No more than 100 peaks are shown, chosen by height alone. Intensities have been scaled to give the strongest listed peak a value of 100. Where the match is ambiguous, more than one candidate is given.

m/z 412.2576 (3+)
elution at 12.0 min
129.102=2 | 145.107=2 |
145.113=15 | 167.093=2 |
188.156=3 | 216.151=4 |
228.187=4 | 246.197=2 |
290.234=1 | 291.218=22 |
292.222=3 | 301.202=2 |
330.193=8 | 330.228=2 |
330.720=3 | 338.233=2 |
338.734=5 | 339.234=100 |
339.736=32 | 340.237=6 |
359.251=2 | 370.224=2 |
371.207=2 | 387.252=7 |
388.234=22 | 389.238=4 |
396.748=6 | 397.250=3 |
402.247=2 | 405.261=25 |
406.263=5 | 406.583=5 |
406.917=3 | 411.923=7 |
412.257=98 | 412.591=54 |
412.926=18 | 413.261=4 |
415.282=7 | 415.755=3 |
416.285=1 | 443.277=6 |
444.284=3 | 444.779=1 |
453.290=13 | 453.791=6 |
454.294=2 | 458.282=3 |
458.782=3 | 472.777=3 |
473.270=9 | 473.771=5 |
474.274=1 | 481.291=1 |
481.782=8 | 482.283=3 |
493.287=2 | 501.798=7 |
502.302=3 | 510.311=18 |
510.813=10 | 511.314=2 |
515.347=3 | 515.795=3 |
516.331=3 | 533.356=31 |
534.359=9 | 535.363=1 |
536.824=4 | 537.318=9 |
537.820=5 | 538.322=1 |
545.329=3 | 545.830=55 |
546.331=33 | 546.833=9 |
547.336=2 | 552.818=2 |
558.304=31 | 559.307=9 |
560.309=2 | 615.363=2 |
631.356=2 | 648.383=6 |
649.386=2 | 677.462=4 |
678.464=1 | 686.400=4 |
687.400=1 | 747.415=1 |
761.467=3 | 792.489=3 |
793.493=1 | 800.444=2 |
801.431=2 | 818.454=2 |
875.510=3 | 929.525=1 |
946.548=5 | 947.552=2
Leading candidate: (+144.10)-ANLDK(+144.10)NK(+144.10)
Estimated probability: 90%
PTMs: an iTRAQ 4-plex tag on the N-terminus, an iTRAQ 4-plex tag on K5 and an iTRAQ 4-plex tag on K7
Chemical formula: C45[13C]9H95N14[15N]3O15
Calculated monoisotopic mass: 1233.7407 Da
Precursor error: +8.3 ppm
Explained intensity: 66%
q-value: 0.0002
Protein's organism: Homo sapiens
Precursor neutral mass: 1233.751 Da
Peak assignments: 291.218 = y1, 405.261 = y2, 677.462 = y3, 339.234 = y3(2+), 792.489 = y4, 396.748 = y4(2+), 453.290 = y5(2+), 510.311 = y6(2+), 216.151 = b1, 330.193 = b2, 443.277 = b3, 558.304 = b4, 415.755 = b5(2+), 472.777 = b6(2+), 387.252 = y2-18, 388.234 = y2-17, 330.720 = y3-17(2+), 444.779 = y5-17(2+), 501.798 = y6-17(2+), 188.156 = a1, 415.282 = a3, 406.583 = p-17(3+), 412.257 = p(3+), 615.363 = internal-NLDK(+144.10), 292.222 = y1 iso1, 339.736 = y3(2+) iso1, 340.237 = y3(2+) iso2, 389.238 = y2-17 iso1, 397.250 = y4(2+) iso1, 406.263 = y2 iso1, 406.917 = p-17(3+) iso1, 412.591 = p(3+) iso1, 412.926 = p(3+) iso2, 413.261 = p(3+) iso3, 416.285 = a3 iso1, 444.284 = b3 iso1, 453.791 = y5(2+) iso1, 454.294 = y5(2+) iso2, 502.302 = y6-17(2+) iso1, 510.813 = y6(2+) iso1, 511.314 = y6(2+) iso2, 559.307 = b4 iso1, 560.309 = b4 iso2, 678.464 = y3 iso1, 793.493 = y4 iso1

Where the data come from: Species sampled: Homo sapiens. Recorded for this sample: material: brain vessel tissue; groups in itraq mix: control and three intracranial aneurysm subgroups (pooled). Digestion protease: trypsin. Data were collected with HCD fragmentation on LTQ Orbitrap.